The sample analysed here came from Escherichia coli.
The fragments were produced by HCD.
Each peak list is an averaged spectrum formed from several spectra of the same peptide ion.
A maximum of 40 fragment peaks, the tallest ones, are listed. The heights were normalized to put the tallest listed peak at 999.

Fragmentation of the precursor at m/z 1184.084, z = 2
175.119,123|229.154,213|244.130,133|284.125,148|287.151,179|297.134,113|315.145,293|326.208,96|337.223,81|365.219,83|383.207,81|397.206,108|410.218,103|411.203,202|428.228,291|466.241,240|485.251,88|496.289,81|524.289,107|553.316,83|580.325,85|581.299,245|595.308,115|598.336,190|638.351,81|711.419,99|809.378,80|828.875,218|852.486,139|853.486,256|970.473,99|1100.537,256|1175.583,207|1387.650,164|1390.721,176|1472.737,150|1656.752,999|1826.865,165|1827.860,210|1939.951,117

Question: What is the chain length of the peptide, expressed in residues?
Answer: It has 20 residues.

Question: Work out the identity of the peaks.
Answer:
- y_1, 175.119
- a_2, 287.151
- b_2-H2O, 297.134
- b_2, 315.145
- b_3-H2O, 410.218
- b_3-NH3, 411.203
- b_3, 428.228
- y_3, 466.241
- b_4-NH3, 524.289
- b_5-H2O, 580.325
- b_5, 598.336
- b_6, 711.419
- y_6, 809.378
- y_14++, 828.875
- y_17++, 970.473
- y_8, 1100.537
- y_11, 1387.650
- y_14, 1656.752
- y_16, 1826.865
- y_16 iso1, 1827.860
- y_17, 1939.951

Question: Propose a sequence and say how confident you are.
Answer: QWILGLPGDATDYKLDDQYR (99%)